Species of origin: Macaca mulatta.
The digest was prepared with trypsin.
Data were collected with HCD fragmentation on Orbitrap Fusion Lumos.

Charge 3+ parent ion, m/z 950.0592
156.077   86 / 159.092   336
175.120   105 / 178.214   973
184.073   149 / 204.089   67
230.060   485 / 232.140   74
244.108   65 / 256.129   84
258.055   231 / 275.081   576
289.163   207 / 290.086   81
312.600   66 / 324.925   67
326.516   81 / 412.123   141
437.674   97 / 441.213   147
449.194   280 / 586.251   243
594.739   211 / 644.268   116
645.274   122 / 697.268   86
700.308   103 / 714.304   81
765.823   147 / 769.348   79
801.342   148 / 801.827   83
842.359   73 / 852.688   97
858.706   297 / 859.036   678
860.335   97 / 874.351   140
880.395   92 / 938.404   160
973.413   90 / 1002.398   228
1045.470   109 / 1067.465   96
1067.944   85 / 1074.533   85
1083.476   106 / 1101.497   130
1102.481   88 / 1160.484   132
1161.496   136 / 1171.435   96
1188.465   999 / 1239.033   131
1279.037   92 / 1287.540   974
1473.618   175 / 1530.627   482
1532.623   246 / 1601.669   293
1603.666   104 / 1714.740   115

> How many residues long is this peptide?
25 amino acid residues.

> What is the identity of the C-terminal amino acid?
R (arginine).

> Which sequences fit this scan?
C(+57.02)NPGTGQC(+57.02)VC(+57.02)LAGWVGEQC(+57.02)QHC(+57.02)GGR [99%]

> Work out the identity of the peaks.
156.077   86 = unknown / 159.092   336 = imm(W)
175.120   105 = y1 / 178.214   973 = unknown
184.073   149 = unknown / 204.089   67 = unknown
230.060   485 = unknown / 232.140   74 = y2
244.108   65 = internal GW / 256.129   84 = internal PGT
258.055   231 = b2-NH3 / 275.081   576 = b2
289.163   207 = y3 / 290.086   81 = unknown
312.600   66 = unknown / 324.925   67 = unknown
326.516   81 = unknown / 412.123   141 = b4-NH3
437.674   97 = y7^2 / 441.213   147 = internal PGTGQ
449.194   280 = y4 / 586.251   243 = y5
594.739   211 = y10^2 / 644.268   116 = y11^2
645.274   122 = unknown / 697.268   86 = b7-H2O
700.308   103 = unknown / 714.304   81 = y6
765.823   147 = y13^2 / 769.348   79 = unknown
801.342   148 = y14^2 / 801.827   83 = unknown
842.359   73 = unknown / 852.688   97 = unknown
858.706   297 = y23^3 / 859.036   678 = y23^3 13C
860.335   97 = unknown / 874.351   140 = y7
880.395   92 = unknown / 938.404   160 = unknown
973.413   90 = unknown / 1002.398   228 = y8
1045.470   109 = unknown / 1067.465   96 = y18^2
1067.944   85 = unknown / 1074.533   85 = unknown
1083.476   106 = unknown / 1101.497   130 = unknown
1102.481   88 = unknown / 1160.484   132 = unknown
1161.496   136 = unknown / 1171.435   96 = y10-NH3
1188.465   999 = y10 / 1239.033   131 = y22^2
1279.037   92 = y23-NH3^2 / 1287.540   974 = y11
1473.618   175 = y12 / 1530.627   482 = y13
1532.623   246 = unknown / 1601.669   293 = y14
1603.666   104 = unknown / 1714.740   115 = y15